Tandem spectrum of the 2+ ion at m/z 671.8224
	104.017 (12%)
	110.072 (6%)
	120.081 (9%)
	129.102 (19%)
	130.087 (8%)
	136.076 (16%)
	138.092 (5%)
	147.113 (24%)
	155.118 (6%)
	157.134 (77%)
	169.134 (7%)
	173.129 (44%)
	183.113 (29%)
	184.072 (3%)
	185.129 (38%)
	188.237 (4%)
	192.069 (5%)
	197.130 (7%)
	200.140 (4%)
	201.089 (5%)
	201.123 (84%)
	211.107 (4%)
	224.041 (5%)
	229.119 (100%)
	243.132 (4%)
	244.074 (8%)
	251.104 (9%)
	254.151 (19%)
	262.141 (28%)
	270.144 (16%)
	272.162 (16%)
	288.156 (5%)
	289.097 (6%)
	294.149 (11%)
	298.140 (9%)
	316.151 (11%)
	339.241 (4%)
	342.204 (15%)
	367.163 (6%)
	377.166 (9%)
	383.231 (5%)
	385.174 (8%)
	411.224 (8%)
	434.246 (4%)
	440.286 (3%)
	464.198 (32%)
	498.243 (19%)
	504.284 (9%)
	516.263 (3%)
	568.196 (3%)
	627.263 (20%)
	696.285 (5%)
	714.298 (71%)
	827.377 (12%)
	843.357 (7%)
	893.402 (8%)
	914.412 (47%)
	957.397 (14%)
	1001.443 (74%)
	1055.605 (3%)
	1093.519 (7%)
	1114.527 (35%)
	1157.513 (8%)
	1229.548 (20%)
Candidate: IDLSSISYSDDK
Estimated probability: 99%
Formula: C57H91N13O24
Theoretical neutral mass: 1341.6300 Da
Explained intensity: 61%
Bond coverage: 11 of 11
Organism: Bacillus subtilis
Observed mass: 1341.630 Da
What each peak is: 129.102: y1-18 | 130.087: y1-17 | 136.076: Y immonium | 147.113: y1 | 201.123: a2 | 211.107: b2-18 | 229.119: b2 | 251.104: int SY | 262.141: y2 | 270.144: int LSS-18 | 288.156: int LSS | 298.140: int DLS-18 | 316.151: int DLS | 342.204: b3 | 377.166: y3 | 411.224: b4-18 | 464.198: y4 | 516.263: b5 | 627.263: y5 | 696.285: y6-18 | 714.298: y6 | 827.377: y7 | 914.412: y8 | 1001.443: y9 | 1114.527: y10 | 1229.548: y11

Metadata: Species of origin: Bacillus subtilis subsp. subtilis str. 168. Sample details: strain: 168. Proteins were subjected to digestion with trypsin. Analysis was carried out on Q Exactive.